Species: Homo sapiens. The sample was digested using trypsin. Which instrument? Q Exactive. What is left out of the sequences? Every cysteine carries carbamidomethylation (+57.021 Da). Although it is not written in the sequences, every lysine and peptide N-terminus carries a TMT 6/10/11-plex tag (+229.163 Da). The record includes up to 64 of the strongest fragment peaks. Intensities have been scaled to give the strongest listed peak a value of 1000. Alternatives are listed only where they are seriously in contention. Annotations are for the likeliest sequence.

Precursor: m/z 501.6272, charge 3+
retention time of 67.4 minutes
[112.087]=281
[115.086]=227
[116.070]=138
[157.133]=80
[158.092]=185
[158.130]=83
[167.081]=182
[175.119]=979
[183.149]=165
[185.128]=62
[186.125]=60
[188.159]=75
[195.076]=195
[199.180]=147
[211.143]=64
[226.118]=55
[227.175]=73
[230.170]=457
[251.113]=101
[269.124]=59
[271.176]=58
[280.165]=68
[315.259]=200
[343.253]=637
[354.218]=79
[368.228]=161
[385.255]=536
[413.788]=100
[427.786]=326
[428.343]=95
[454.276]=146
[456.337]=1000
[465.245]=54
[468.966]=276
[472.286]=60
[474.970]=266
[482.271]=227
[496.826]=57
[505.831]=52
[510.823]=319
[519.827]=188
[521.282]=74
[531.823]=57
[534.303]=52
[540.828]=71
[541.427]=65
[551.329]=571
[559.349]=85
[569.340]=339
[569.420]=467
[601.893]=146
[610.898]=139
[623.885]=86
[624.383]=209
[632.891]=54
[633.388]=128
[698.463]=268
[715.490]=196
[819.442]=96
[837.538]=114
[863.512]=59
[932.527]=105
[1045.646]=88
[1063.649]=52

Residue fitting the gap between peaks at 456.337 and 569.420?
The residue matching the gap of 113.083 is leucine or isoleucine (L/I), residue mass 113.084.

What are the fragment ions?
ion	m/z
y1 +R	175.119
y3 +PI	385.255
b1 +L	343.253
b2 +L	456.337
b3 +L	569.420
b4 +E	698.463
b5 2+ +R	427.786
y1-NH3	158.092
y2-NH3	271.176
y3-NH3	368.228
y4-H3PO4	454.276
y5-H3PO4	551.329
y6-H3PO4 2+	354.218
y9-H3PO4 2+	531.823
b5-NH3	837.538
b7-H3PO4 2+	510.823
b8-H3PO4 2+	559.349
a1	315.259
a2	428.343
a3	541.427
p-H3PO4 3+	468.966
internal PI-CO	183.149
internal LL-CO	199.180
internal PI	211.143
internal LL	227.175
imm R-NH3	112.087
cleaved tag	230.170

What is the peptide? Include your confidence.
  LLLERPS[Phospho]PIR, probability 99%

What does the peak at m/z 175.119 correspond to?
The ion y1 accounts for m/z 175.119: the last residue (R), charge 1+.